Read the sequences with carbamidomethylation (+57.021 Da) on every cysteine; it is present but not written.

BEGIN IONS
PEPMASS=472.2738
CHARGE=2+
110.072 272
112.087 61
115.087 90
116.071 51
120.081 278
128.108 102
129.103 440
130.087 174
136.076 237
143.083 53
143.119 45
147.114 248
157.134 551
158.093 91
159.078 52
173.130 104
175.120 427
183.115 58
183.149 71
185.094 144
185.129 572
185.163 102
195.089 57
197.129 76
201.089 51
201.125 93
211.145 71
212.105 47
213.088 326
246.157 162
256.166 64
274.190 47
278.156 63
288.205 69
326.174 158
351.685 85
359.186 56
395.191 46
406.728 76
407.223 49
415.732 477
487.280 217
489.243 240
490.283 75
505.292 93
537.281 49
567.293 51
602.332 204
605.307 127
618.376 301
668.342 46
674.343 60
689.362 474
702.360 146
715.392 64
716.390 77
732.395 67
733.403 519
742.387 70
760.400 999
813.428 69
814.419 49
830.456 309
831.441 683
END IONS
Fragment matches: 112.087: immonium R-NH3, 129.103: y1-H2O, 130.087: y1-NH3, 147.114: y1, 183.149: a2, 211.145: b2, 326.174: b3, 406.728: y6-H2O²⁺, 407.223: y6-NH3²⁺, 415.732: y6²⁺, 487.280: y3-H2O, 505.292: y3, 618.376: y4, 715.392: y5-H2O, 733.403: y5, 813.428: y6-NH3, 830.456: y6
Candidate: LPDLW[Oxidation]RK
Confidence: 75%
Measured neutral mass: 942.533 Da

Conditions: Sample species: Homo sapiens. Sample conditions: material: integrin adhesion complexes from keratinocytes; time: 72 h culture; extract: DTBP-crosslinked integrin adhesion complex isolation, in-gel trypsin digestion. Digest: trypsin. Instrument of acquisition: Q Exactive HF.